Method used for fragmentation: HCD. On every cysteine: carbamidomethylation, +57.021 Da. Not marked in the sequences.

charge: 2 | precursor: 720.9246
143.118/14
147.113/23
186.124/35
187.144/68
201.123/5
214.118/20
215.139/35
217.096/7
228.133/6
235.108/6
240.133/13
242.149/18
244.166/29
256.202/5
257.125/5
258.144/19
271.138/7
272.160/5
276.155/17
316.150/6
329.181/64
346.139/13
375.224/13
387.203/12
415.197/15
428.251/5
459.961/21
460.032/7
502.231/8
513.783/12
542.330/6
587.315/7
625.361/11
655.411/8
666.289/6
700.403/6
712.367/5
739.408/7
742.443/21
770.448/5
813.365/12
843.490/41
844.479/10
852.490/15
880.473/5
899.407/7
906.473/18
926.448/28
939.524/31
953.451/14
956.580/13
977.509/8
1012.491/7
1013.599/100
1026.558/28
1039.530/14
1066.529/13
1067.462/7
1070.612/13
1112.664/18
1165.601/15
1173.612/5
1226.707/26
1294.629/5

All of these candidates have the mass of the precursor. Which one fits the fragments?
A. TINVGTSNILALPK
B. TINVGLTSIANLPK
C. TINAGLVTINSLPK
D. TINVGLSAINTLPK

The answer is B.

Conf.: almost certain
Peak identities: 1013.599 -> y10, 187.144 -> a2, 329.181 -> b3, 843.490 -> y8, 215.139 -> b2, 186.124 -> int. NV-CO, 244.166 -> y2, 1226.707 -> y12, 147.113 -> y1, 742.443 -> y7, 214.118 -> int. NV, 1112.664 -> y11, 956.580 -> y9, 655.411 -> y6, 271.138 -> int. NVG, 228.133 -> int. IN, 542.330 -> y5, 272.160 -> int. GLT, 201.123 -> int. SI, 428.251 -> b4